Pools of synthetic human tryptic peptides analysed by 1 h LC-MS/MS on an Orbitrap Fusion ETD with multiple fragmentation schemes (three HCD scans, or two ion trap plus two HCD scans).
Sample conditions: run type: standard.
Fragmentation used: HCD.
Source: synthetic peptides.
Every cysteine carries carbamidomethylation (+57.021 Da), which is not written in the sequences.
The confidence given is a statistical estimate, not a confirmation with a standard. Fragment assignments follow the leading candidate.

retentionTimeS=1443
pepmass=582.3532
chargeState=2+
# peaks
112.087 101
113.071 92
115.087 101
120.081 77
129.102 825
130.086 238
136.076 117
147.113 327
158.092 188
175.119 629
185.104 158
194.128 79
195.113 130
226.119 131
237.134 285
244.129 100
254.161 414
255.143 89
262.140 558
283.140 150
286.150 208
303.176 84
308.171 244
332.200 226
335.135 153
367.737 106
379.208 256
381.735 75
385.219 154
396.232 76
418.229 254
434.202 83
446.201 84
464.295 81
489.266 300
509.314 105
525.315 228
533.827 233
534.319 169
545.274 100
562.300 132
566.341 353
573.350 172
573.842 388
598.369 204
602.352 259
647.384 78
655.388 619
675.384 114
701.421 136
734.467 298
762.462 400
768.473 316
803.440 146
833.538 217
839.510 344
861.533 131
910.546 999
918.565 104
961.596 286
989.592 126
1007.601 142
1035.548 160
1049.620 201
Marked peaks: 112.087 = immonium R-NH3; 158.092 = y1-NH3; 175.119 = y1; 237.134 = b2-NH3; 254.161 = b2; 286.150 = y3-NH3; 303.176 = y3; 308.171 = b3-NH3; 332.200 = b7^2; 379.208 = b4-NH3; 381.735 = b8^2; 385.219 = y4-NH3; 396.232 = b4; 509.314 = b5; 525.315 = y11-NH3^2; 533.827 = y11^2; 566.341 = b6; 573.350 = prec-H2O^2; 573.842 = prec-NH3^2; 598.369 = y6; 655.388 = y7; 734.467 = a8; 762.462 = b8; 768.473 = y8; 833.538 = a9; 839.510 = y9; 861.533 = b9; 910.546 = y10; 961.596 = a11; 989.592 = b11; 1049.620 = y11-NH3
Candidate: PRAALGPVVGAR
ID confidence: 0.99
Alternative assignments: n/a
Precursor error: -1.4 ppm
Matched intensity: 60%
Bond coverage: 10 of 11
Neutral mass: 1162.692 Da